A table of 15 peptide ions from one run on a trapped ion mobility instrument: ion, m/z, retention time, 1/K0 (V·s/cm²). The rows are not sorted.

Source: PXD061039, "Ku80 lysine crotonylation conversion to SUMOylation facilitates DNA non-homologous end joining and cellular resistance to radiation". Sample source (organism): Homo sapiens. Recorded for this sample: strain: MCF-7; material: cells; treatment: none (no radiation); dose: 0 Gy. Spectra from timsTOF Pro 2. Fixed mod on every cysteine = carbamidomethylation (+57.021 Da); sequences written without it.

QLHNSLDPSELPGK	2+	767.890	20.0	1.033
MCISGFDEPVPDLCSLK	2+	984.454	67.6	1.161
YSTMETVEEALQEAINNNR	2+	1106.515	79.1	1.225
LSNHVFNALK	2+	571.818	17.4	0.942
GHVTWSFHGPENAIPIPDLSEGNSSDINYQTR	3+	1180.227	61.2	1.091
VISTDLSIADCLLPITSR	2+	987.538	78.0	1.185
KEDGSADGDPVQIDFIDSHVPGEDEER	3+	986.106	48.1	1.022
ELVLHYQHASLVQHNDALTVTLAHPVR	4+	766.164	40.5	1.024
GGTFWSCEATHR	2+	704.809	14.7	0.996
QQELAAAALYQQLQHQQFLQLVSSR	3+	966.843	77.7	1.174
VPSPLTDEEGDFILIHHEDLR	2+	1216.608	55.7	1.300
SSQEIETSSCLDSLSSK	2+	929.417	27.5	1.124
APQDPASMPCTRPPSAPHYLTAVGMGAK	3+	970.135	38.4	1.050
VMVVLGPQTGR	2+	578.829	28.0	0.915
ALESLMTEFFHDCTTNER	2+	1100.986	68.2	1.291